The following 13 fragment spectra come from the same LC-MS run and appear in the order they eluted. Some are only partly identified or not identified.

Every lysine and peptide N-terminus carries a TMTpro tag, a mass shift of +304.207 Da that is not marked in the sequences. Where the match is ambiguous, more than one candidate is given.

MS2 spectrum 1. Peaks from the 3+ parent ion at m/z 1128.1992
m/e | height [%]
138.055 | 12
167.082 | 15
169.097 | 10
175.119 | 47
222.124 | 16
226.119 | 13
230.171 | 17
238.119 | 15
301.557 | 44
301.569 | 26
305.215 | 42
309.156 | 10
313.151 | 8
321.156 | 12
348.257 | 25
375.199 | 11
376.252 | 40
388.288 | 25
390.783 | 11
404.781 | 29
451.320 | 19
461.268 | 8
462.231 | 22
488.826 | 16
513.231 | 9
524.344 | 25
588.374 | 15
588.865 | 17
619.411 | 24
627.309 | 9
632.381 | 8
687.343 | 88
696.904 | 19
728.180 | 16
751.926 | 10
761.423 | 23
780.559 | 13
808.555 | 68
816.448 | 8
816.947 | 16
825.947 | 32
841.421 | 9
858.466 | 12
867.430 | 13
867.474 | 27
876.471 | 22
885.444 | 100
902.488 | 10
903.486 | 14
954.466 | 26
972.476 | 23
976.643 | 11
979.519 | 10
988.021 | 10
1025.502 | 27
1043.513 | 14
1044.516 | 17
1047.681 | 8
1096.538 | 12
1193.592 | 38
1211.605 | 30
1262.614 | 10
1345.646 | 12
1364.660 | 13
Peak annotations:
| m/z | ion |
|---|---|
| 175.119 | y1 +R |
| 375.199 | y3 +AE |
| 462.231 | y4 +S |
| 687.343 | y6 +PQ |
| 885.444 | y8 +PT |
| 972.476 | y9 +S |
| 1043.513 | y10 +A |
| 1211.605 | y12 +PA |
| 376.252 | b1 +A |
| 808.555 | b2 +K |
| 404.781 | b2++ |
| 976.643 | b4 +PA |
| 488.826 | b4++ |
| 1047.681 | b5 +A |
| 524.344 | b5++ |
| 588.865 | b6++ +Q[Deamidated] |
| 632.381 | b7++ +S |
| 696.904 | b8++ +E |
| 761.423 | b9++ +E |
| 825.947 | b10++ +E |
| 867.430 | y8-H2O |
| 954.466 | y9-H2O |
| 1025.502 | y10-H2O |
| 1096.538 | y11-H2O |
| 1193.592 | y12-H2O |
| 816.947 | b10-H2O++ |
| 348.257 | a1 |
| 780.559 | a2 |
| 169.097 | int(PA) |
| 226.119 | int(PQ) |
| 313.151 | int(PQS) |
| 513.231 | int(PQSAE) |
| 305.215 | tag ion |
| 1044.516 | y10 13C |
Ranking:
* AKPAAQ[Deamidated]SEEET[Phospho]AT[Phospho]SPAASPTPQSAER picked at isotope +1: speculative
* AKPAAQS[Phospho]EEETATS[Phospho]PAASPTPQSAER picked at isotope +2: speculative
* AKPAAQS[Phospho]EEETATSPAAS[Phospho]PTPQSAER picked at isotope +2: speculative

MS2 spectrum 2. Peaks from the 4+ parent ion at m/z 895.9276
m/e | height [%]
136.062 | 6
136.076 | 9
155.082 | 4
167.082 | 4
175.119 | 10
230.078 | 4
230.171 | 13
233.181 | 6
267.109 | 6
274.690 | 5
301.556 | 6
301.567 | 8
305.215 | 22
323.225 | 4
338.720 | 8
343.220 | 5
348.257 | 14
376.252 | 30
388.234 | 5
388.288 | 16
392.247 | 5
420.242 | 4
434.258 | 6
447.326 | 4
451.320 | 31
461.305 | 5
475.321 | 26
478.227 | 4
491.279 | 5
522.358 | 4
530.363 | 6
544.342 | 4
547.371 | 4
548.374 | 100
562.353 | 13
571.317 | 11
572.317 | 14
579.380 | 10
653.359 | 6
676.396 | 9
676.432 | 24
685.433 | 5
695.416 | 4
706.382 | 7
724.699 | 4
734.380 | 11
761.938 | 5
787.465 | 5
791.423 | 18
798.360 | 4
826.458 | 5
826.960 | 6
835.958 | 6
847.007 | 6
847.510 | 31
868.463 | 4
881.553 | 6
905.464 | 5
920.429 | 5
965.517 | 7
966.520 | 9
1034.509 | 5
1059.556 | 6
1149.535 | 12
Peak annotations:
| m/z | ion |
|---|---|
| 451.320 | y1 +K |
| 548.374 | y2 +P |
| 274.690 | y2++ |
| 685.433 | y3 +H |
| 343.220 | y3++ |
| 881.553 | y5 +PV |
| 376.252 | b1 +A |
| 475.321 | b2 +V |
| 562.353 | b3 +S |
| 676.396 | b4 +N |
| 791.423 | b5 +D |
| 905.464 | b6 +N |
| 1034.509 | b7 +E |
| 1149.535 | b8 +D |
| 530.363 | y2-H2O |
| 761.938 | y11-H3PO4++ |
| 826.458 | y12-H3PO4++ |
| 544.342 | b3-H2O |
| 348.257 | a1 |
| 447.326 | a2 |
| 230.078 | int(ND) |
| 267.109 | int(HE) |
| 305.215 | tag ion |
| 826.960 | y12-H3PO4++ 13C |
Ranking:
* AVSNDNEDTNGDGVHEITSRDS[Phospho]PVHPK picked at isotope +2: tentative
* AVSNDNEDTNGDGVHEITS[Phospho]RDSPVHPK picked at isotope +2: speculative
* AVSNDNEDTNGDGVHEIT[Phospho]SRDSPVHPK picked at isotope +2: speculative
* AVSNDNEDT[Phospho]N[Deamidated]GDGVHEITSRDSPVHPK picked at isotope +1: speculative

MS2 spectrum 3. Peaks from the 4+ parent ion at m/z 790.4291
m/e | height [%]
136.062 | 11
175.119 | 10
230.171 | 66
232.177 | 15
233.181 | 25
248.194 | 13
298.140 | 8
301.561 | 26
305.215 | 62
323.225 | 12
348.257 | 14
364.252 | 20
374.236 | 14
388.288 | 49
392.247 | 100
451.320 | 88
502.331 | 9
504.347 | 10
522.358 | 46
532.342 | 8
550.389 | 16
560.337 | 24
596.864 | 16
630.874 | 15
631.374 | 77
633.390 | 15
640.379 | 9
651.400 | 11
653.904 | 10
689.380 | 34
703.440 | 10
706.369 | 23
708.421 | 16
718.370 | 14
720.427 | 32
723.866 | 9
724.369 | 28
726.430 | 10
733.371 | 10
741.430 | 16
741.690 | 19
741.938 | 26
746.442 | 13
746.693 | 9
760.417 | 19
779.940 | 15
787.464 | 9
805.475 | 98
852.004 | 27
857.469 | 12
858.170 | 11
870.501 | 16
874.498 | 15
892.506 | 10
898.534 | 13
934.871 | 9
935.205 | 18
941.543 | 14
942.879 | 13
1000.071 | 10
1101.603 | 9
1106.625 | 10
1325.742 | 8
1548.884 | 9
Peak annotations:
| m/z | ion |
|---|---|
| 451.320 | y1 +K |
| 522.358 | y2 +A |
| 651.400 | y3 +E |
| 708.421 | y4 +G |
| 805.475 | y5 +P |
| 392.247 | b1 +S |
| 560.337 | b3 +PA |
| 689.380 | b4 +E |
| 504.347 | y2-H2O |
| 633.390 | y3-H2O |
| 787.464 | y5-H2O |
| 874.498 | y6-H3PO4 |
| 653.904 | y7-H3PO4++ |
| 703.440 | y8-H3PO4++ |
| 364.252 | a1 |
| 532.342 | a3 |
| 298.140 | int(PAE) |
| 305.215 | tag ion |
Ranking:
* SPAEPKS[Phospho]PATVKS[Phospho]PGEAK picked at isotope +1: fair
* SPAEPKSPAT[Phospho]VKS[Phospho]PGEAK picked at isotope +1: speculative

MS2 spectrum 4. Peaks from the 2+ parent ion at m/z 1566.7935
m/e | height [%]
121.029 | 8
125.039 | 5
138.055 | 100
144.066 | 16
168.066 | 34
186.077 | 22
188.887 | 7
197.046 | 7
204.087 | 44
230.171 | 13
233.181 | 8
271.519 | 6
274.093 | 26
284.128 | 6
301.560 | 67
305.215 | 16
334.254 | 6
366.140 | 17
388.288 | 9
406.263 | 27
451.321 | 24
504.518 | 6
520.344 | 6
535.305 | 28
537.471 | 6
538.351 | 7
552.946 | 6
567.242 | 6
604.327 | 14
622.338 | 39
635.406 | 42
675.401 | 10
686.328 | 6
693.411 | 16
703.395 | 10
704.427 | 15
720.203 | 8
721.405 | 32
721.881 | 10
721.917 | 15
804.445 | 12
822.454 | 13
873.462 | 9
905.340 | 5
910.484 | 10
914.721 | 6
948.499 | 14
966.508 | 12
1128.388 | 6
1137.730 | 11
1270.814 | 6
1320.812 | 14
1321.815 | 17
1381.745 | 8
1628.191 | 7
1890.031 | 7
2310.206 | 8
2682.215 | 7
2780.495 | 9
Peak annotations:
| m/z | ion |
|---|---|
| 451.321 | y1 +K |
| 538.351 | y2 +S |
| 635.406 | y3 +P |
| 406.263 | b1 +T |
| 535.305 | b2 +E |
| 622.338 | b3 +S |
| 721.405 | b4 +V |
| 822.454 | b5 +T |
| 966.508 | b7 +SG |
| 520.344 | y2-H2O |
| 704.427 | y4-H3PO4 |
| 1320.812 | y7-H3PO4 |
| 604.327 | b3-H2O |
| 703.395 | b4-H2O |
| 804.445 | b5-H2O |
| 948.499 | b7-H2O |
| 693.411 | a4 |
| 305.215 | tag ion |
| 1321.815 | y7-H3PO4 13C |
Ranking:
* TESVTSGPLSPEGS[Phospho]PSKS[Phospho]PSK picked at isotope +1: tentative
* TESVTSGPLS[Phospho]PEGSPSKS[Phospho]PSK picked at isotope +1: speculative

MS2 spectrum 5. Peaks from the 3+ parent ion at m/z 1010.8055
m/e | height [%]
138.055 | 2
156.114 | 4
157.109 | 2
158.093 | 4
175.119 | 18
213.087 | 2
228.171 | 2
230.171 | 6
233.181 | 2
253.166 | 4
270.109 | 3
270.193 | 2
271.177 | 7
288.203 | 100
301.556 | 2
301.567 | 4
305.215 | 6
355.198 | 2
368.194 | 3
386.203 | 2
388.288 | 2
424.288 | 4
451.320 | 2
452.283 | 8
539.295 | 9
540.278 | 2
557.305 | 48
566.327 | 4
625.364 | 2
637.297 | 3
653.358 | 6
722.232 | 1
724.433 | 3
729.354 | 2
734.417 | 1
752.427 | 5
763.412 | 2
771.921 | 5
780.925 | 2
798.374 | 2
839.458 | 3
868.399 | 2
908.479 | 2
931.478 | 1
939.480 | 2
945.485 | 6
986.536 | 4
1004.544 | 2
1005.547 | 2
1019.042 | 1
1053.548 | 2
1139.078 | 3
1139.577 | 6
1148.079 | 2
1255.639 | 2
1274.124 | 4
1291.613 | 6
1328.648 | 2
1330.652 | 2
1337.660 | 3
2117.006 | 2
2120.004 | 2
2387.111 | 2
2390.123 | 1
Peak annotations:
| m/z | ion |
|---|---|
| 175.119 | y1 +R |
| 288.203 | y2 +L |
| 557.305 | y5 +GPD |
| 729.354 | y7 +GD |
| 452.283 | b1 +F |
| 566.327 | b2 +N |
| 653.358 | b3 +S |
| 752.427 | b4 +V |
| 839.458 | b5 +S |
| 157.109 | y1-H2O |
| 158.093 | y1-NH3 |
| 270.193 | y2-H2O |
| 271.177 | y2-NH3 |
| 386.203 | y3-NH3 |
| 539.295 | y5-H2O |
| 540.278 | y5-NH3 |
| 798.374 | y8-H3PO4 |
| 780.925 | y12-H3PO4++ |
| 734.417 | b4-H2O |
| 908.479 | b6-H3PO4 |
| 2117.006 | b13-NH3 |
| 424.288 | a1 |
| 625.364 | a3 |
| 724.433 | a4 |
| 213.087 | int(PD) |
| 270.109 | int(DGP) |
| 305.215 | tag ion |
Ranking:
* FNSVSS[Phospho]YSDSRKSS[Phospho]GDGPDLR picked at isotope +1: speculative
* FNSVSSYS[Phospho]DSRKSS[Phospho]GDGPDLR picked at isotope +1: speculative
* FNSVSSY[Phospho]SDSRKSS[Phospho]GDGPDLR picked at isotope +1: speculative
* FNSVSSYSDSRKS[Phospho]S[Phospho]GDGPDLR picked at isotope +1: speculative

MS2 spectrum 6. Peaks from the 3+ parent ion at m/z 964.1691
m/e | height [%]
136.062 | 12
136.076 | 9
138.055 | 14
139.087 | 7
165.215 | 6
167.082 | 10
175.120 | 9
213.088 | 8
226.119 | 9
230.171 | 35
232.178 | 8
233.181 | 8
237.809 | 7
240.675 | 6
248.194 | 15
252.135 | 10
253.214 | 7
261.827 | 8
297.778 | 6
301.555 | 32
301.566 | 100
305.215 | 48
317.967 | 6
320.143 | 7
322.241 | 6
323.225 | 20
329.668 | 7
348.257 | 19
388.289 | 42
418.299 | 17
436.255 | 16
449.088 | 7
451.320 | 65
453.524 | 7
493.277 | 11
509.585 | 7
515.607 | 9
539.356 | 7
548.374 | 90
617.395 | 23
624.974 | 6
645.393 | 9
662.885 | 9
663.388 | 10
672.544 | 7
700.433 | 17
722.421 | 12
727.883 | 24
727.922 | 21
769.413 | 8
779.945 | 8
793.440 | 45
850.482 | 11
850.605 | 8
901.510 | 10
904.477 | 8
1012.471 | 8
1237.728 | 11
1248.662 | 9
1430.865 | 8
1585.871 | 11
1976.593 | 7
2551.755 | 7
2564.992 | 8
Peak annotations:
| m/z | ion |
|---|---|
| 451.320 | y1 +K |
| 548.374 | y2 +P |
| 418.299 | b1 +L |
| 850.605 | b2 +K |
| 1237.728 | b5 +EEE |
| 662.885 | b6++ +S |
| 1585.871 | b8 +FN |
| 793.440 | b8++ |
| 617.395 | y3-H3PO4 |
| 305.215 | tag ion |
| 663.388 | b6++ 13C |
Ranking:
* LKEEESFNIQNSM[Oxidation]S[Phospho]PK picked at isotope +1: fair
* LKEEESFNIQNS[Phospho]M[Oxidation]SPK picked at isotope +1: speculative

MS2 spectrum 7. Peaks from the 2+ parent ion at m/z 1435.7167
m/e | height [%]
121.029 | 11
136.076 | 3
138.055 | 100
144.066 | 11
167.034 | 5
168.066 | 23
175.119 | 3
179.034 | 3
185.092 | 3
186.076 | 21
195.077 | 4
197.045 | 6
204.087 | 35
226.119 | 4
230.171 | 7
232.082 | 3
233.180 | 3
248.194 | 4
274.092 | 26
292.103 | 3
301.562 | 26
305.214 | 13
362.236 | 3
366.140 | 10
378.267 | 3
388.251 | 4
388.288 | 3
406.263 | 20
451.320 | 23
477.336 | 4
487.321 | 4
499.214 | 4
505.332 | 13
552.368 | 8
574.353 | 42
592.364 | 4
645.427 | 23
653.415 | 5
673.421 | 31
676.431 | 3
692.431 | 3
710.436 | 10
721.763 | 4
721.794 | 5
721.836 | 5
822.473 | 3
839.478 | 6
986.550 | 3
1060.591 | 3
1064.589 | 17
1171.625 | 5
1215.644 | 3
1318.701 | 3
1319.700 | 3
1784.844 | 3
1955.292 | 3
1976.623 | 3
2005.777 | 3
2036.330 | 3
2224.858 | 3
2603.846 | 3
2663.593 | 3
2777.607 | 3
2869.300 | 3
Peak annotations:
| m/z | ion |
|---|---|
| 451.320 | y1 +K |
| 552.368 | y2 +T |
| 653.415 | y3 +T |
| 710.436 | y4 +G |
| 839.478 | y5 +E |
| 1064.589 | y7 +PQ |
| 406.263 | b1 +T |
| 505.332 | b2 +V |
| 692.431 | y4-H2O |
| 487.321 | b2-H2O |
| 574.353 | b3-H3PO4 |
| 673.421 | b4-H3PO4 |
| 986.550 | b7-H3PO4 |
| 1171.625 | b9-H3PO4 |
| 1318.701 | b10-H3PO4 |
| 378.267 | a1 |
| 477.336 | a2 |
| 366.140 | int(VS[Phospho]V) |
| 499.214 | int(PSEGQ) |
| 136.076 | imm Y |
| 305.214 | tag ion |
| 1319.700 | b10-H3PO4 13C |
Ranking:
* TVS[Phospho]VPSEGQFPEYPQEGTTK picked at isotope +1: fair
* TVSVPS[Phospho]EGQFPEYPQEGTTK picked at isotope +1: speculative

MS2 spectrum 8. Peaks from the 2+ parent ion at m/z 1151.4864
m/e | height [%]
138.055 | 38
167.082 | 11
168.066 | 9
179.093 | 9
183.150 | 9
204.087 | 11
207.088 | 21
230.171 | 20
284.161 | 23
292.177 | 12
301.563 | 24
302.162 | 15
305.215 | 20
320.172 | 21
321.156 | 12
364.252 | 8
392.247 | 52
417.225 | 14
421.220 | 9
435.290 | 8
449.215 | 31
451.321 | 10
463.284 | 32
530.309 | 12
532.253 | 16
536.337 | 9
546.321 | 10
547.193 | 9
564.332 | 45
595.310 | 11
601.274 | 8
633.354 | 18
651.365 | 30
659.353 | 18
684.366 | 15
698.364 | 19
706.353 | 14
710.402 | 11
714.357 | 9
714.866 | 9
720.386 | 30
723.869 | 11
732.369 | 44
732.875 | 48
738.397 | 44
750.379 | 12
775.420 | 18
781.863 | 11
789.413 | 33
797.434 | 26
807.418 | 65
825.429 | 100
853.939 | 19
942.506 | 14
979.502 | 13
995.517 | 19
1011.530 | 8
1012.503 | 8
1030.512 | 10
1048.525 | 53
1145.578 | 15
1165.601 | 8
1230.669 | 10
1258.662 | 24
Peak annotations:
| m/z | ion |
|---|---|
| 392.247 | b1 +S |
| 463.284 | b2 +A |
| 564.332 | b3 +T |
| 651.365 | b4 +S |
| 738.397 | b5 +S |
| 825.429 | b6 +S |
| 979.502 | b8 +PG |
| 546.321 | b3-H2O |
| 633.354 | b4-H2O |
| 720.386 | b5-H2O |
| 807.418 | b6-H2O |
| 1048.525 | b9-H3PO4 |
| 1145.578 | b10-H3PO4 |
| 1258.662 | b11-H3PO4 |
| 698.364 | b12-H3PO4++ |
| 781.863 | b13-H3PO4++ |
| 364.252 | a1 |
| 435.290 | a2 |
| 536.337 | a3 |
| 710.402 | a5 |
| 797.434 | a6 |
| 547.193 | int(HS[Phospho]LE) |
| 305.215 | tag ion |
Ranking:
* SATSSSPGS[Phospho]PIHS[Phospho]LET[Phospho]SL: tentative
* SATSSSPGS[Phospho]PIHS[Phospho]LETS[Phospho]L: tentative
* SATSSSPGS[Phospho]PIHSLET[Phospho]S[Phospho]L: speculative

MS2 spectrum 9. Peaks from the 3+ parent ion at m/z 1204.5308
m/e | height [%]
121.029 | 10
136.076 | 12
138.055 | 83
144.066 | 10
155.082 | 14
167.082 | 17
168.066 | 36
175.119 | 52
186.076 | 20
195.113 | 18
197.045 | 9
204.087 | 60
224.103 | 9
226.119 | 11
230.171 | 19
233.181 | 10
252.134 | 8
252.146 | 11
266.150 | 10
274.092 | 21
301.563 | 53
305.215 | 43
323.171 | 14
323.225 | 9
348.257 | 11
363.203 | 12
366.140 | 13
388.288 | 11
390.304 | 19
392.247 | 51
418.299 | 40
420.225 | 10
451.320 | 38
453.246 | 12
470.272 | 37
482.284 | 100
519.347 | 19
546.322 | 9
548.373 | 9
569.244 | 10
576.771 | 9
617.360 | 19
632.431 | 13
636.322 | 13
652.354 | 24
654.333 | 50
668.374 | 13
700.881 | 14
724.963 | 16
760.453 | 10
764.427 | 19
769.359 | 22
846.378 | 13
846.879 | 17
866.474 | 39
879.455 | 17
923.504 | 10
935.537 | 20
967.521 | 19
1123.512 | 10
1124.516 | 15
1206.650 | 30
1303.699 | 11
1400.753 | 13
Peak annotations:
| m/z | ion |
|---|---|
| 175.119 | y1 +R |
| 482.284 | y4 +GIH |
| 654.333 | y6 +GD |
| 769.359 | y7 +D |
| 418.299 | b1 +L |
| 519.347 | b2 +T |
| 632.431 | b3 +L |
| 935.537 | b6 +TSD |
| 636.322 | y6-H2O |
| 1123.512 | y11-H3PO4 |
| 390.304 | a1 |
| 305.215 | tag ion |
| 1124.516 | y11-H3PO4 13C |
Ranking:
* LTLTSDES[Phospho]TLIEDGNGRSDGS[Phospho]LDDGDGIHR picked at isotope +2: speculative
* LTLTSDES[Phospho]T[Phospho]LIEDGN[Deamidated]GRSDGSLDDGDGIHR picked at isotope +1: speculative
* LTLTSDEST[Phospho]LIEDGNGRSDGS[Phospho]LDDGDGIHR picked at isotope +2: speculative
* LTLTSDES[Phospho]TLIEDGNGRS[Phospho]DGSLDDGDGIHR picked at isotope +2: speculative

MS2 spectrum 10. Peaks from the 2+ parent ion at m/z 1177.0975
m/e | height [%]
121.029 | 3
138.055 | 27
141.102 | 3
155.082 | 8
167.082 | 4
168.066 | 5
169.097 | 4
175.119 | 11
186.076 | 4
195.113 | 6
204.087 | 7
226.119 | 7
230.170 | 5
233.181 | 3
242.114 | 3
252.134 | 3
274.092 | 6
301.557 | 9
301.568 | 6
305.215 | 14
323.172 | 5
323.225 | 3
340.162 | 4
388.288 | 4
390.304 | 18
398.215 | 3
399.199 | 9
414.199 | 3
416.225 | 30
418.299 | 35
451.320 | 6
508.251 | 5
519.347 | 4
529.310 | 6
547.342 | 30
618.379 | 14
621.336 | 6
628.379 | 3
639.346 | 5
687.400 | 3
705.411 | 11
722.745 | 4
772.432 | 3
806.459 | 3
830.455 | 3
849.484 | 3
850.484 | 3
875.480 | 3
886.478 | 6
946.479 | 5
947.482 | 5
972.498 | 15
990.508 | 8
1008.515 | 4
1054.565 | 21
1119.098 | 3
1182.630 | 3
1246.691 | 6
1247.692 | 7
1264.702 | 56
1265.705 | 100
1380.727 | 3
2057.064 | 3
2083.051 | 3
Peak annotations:
| m/z | ion |
|---|---|
| 175.119 | y1 +R |
| 416.225 | y4 +PGS |
| 529.310 | y5 +L |
| 628.379 | y6 +V |
| 772.432 | y8 +GS |
| 886.478 | y10 +GG |
| 1054.565 | y12 +PA |
| 1264.702 | y14 +PL |
| 418.299 | b1 +L |
| 547.342 | b2 +E |
| 618.379 | b3 +A |
| 705.411 | b4 +S |
| 806.459 | b5 +T |
| 398.215 | y4-H2O |
| 399.199 | y4-NH3 |
| 1246.691 | y14-H2O |
| 687.400 | b4-H2O |
| 875.480 | b6-H3PO4 |
| 990.508 | b7-H3PO4 |
| 390.304 | a1 |
| 519.347 | a2 |
| 141.102 | int(PA-CO) |
| 155.082 | int(PG) |
| 169.097 | int(PA) |
| 226.119 | int(PAG) |
| 242.114 | int(PGS) |
| 340.162 | int(PAGGG) |
| 305.215 | tag ion |
| 1247.692 | y14-H2O 13C |
| 1265.705 | y14 13C |
Ranking:
* LEASTS[Phospho]DPLPAGGGSVLPGSR picked at isotope +1: good
PTMs: phosphorylation on S6; Bonds covered: 13 of 20; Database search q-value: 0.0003

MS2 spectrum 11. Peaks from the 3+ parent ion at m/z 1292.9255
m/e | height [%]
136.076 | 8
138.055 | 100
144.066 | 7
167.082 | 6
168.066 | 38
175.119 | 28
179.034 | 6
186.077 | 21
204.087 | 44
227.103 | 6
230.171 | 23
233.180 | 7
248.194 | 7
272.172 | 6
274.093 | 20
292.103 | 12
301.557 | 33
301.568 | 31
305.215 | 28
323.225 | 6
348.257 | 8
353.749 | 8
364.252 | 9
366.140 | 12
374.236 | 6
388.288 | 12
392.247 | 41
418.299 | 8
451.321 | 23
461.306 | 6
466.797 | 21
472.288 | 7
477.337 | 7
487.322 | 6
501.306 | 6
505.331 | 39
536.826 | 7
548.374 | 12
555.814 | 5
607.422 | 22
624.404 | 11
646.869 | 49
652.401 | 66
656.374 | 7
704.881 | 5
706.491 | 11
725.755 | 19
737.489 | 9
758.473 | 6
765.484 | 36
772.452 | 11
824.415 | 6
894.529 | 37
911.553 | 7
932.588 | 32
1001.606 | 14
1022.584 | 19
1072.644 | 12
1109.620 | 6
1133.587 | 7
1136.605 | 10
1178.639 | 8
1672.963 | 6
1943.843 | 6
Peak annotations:
| m/z | ion |
|---|---|
| 175.119 | y1 +R |
| 607.422 | y2 +K |
| 706.491 | y3 +V |
| 353.749 | y3++ |
| 932.588 | y5 +PE |
| 466.797 | y5++ |
| 392.247 | b1 +S |
| 505.331 | b2 +L |
| 652.401 | b3 +F |
| 765.484 | b4 +L |
| 894.529 | b5 +E |
| 1022.584 | b6 +Q |
| 1109.620 | b7 +S |
| 1001.606 | y6-H3PO4 |
| 501.306 | y6-H3PO4++ |
| 1072.644 | y7-H3PO4 |
| 536.826 | y7-H3PO4++ |
| 646.869 | y9-H3PO4++ |
| 487.322 | b2-H2O |
| 1178.639 | b8-H3PO4 |
| 364.252 | a1 |
| 477.337 | a2 |
| 624.404 | a3 |
| 737.489 | a4 |
| 227.103 | int(PE) |
| 758.473 | int(PEVK) |
| 136.076 | imm Y |
| 305.215 | tag ion |
Ranking:
* SLFLEQSS[Phospho]AGQYTNSDEEDGYAS[Phospho]PEVKR picked at isotope +1: tentative
* SLFLEQSSAGQYTNS[Phospho]DEEDGYAS[Phospho]PEVKR picked at isotope +1: speculative
* SLFLEQSSAGQY[Phospho]TNSDEEDGYAS[Phospho]PEVKR picked at isotope +1: speculative
* SLFLEQSSAGQYT[Phospho]NSDEEDGYAS[Phospho]PEVKR picked at isotope +1: speculative

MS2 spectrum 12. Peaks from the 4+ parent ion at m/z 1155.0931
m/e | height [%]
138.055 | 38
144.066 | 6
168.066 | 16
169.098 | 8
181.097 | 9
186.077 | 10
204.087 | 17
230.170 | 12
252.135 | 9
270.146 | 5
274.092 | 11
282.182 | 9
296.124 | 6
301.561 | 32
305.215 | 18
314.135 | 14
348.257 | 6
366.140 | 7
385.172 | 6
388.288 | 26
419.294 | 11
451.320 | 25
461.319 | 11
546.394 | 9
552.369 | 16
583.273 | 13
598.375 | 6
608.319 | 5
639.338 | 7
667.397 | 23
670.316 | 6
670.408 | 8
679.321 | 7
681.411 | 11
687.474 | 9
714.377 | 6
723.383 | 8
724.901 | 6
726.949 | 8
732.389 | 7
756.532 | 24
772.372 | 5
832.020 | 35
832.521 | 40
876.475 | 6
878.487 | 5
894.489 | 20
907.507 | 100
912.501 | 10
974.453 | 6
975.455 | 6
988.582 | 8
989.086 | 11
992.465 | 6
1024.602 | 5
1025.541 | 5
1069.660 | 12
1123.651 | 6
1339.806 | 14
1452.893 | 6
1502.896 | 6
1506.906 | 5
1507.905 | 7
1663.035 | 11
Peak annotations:
| m/z | ion |
|---|---|
| 451.320 | y1 +K |
| 552.369 | y2 +T |
| 681.411 | y3 +E |
| 907.507 | y5 +PE |
| 1339.806 | y6 +K |
| 670.408 | y6++ |
| 1452.893 | y7 +L |
| 726.949 | y7++ |
| 1663.035 | y9 +PI |
| 832.020 | y9++ |
| 988.582 | y12++ +PTD |
| 461.319 | b1 +R |
| 598.375 | b2 +H |
| 667.397 | b3-H2O |
| 912.501 | b6-H3PO4 |
| 992.465 | b6-H2O |
| 772.372 | b12-H3PO4++ |
| 252.135 | int(PTA-H2O) |
| 270.146 | int(PTA) |
| 282.182 | int(PAL) |
| 296.124 | int(PTD-H2O) |
| 314.135 | int(PTD) |
| 385.172 | int(APTD) |
| 583.273 | int(PTAPTD) |
| 756.532 | int(PILK) |
| 305.215 | tag ion |
| 832.521 | y9++ 13C |
| 989.086 | y12++ 13C |
Ranking:
* RHSGTS[Phospho]PQAS[Phospho]PALLTEEGSPTAPTDPILKPEETK picked at isotope +2: speculative
* RHS[Phospho]GTSPQAS[Phospho]PALLTEEGSPTAPTDPILKPEETK picked at isotope +2: speculative
* RHSGTS[Phospho]PQASPALLTEEGS[Phospho]PTAPTDPILKPEETK picked at isotope +2: speculative
* RHS[Phospho]GTSPQASPALLTEEGS[Phospho]PTAPTDPILKPEETK picked at isotope +2: speculative

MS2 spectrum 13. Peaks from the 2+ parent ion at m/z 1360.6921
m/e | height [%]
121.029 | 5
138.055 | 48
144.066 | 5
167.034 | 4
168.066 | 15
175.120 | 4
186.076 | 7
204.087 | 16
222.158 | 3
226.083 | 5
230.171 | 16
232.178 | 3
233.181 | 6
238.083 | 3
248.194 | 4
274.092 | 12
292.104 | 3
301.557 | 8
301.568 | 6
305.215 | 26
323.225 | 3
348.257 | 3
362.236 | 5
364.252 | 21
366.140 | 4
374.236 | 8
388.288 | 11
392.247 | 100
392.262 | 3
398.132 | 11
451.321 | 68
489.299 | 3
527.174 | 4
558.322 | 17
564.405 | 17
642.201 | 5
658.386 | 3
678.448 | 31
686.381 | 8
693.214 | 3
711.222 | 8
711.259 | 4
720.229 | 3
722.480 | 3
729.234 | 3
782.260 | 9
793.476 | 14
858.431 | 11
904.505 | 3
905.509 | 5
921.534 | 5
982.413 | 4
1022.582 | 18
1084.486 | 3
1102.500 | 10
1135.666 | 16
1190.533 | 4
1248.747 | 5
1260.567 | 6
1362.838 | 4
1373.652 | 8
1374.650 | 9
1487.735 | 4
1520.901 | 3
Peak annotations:
| m/z | ion |
|---|---|
| 451.321 | y1 +K |
| 564.405 | y2 +L |
| 678.448 | y3 +N |
| 793.476 | y4 +D |
| 921.534 | y5 +Q |
| 1022.582 | y6 +T |
| 1135.666 | y7 +L |
| 1248.747 | y8 +I |
| 392.247 | b1 +S |
| 489.299 | b2 +P |
| 904.505 | y5-NH3 |
| 558.322 | b3-H3PO4 |
| 686.381 | b4-H3PO4 |
| 858.431 | b6-H3PO4 |
| 1102.500 | b8-H3PO4 |
| 1260.567 | b10-H3PO4 |
| 1373.652 | b11-H3PO4 |
| 364.252 | a1 |
| 305.215 | tag ion |
| 905.509 | y5-NH3 13C |
| 1374.650 | b11-H3PO4 13C |
Ranking:
* SPS[Phospho]QGDEDSALILTQDNLK picked at isotope +1: good
PTMs: phosphorylation on S3; Bonds covered: 10 of 18

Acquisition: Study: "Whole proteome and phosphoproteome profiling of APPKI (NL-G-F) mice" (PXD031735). The material is from Mus musculus. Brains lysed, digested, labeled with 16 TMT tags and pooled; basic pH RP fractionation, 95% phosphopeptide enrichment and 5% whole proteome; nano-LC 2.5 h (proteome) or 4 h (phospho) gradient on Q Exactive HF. Experimental condition: material: brain. The digestion used trypsin. Note that the data were acquired on Q Exactive HF with HCD fragmentation.